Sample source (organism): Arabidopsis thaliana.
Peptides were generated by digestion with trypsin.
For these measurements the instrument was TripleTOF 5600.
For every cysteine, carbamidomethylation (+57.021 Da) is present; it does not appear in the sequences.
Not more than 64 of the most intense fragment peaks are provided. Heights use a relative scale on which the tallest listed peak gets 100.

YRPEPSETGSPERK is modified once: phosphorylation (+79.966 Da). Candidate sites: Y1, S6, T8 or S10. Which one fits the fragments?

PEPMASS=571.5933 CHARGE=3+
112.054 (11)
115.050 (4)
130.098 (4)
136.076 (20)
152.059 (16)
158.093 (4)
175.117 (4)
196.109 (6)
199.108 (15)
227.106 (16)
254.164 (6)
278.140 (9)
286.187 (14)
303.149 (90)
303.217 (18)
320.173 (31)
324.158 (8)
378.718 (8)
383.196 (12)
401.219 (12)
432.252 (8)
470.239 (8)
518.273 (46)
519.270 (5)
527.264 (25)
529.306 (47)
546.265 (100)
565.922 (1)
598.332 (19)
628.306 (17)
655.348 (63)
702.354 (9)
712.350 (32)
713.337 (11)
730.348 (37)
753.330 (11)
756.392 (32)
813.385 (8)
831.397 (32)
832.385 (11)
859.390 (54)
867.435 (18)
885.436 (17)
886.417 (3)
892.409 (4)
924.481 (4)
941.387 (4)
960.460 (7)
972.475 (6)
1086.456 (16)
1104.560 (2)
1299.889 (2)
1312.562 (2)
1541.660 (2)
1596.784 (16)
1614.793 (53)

The assignment to S10 agrees with y6 at 753.330 and b8 at 960.460, while the assignment to T8 does not. Checked against b6 at 730.348, y6 at 753.330 and b7 at 859.390: S10 fits, no fit for S6. b4 at 546.265, b6 at 730.348 and b7 at 859.390 will fit S10 but will not fit Y1. Result: site S10, YRPEPSETGS(ph)PERK.

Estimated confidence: very strong, 99%
Peak identities: y2 (303.217), y3 (432.252), y4 (529.306), y6 (753.330), b2 (320.173), b4 (546.265), b6 (730.348), b7 (859.390), b8 (960.460), y2-NH3 (286.187), y5-H3PO4 (598.332), y6-H3PO4 (655.348), y7-H3PO4 (756.392), y8-H3PO4 (885.436), y9-H3PO4 (972.475), b2-NH3 (303.149), b6-H2O (712.350), b6-NH3 (713.337), b12-H3PO4 (1312.562), a4 (518.273), a6 (702.354), a7 (831.397), p-NH3+++ (565.922), imm. Y (136.076)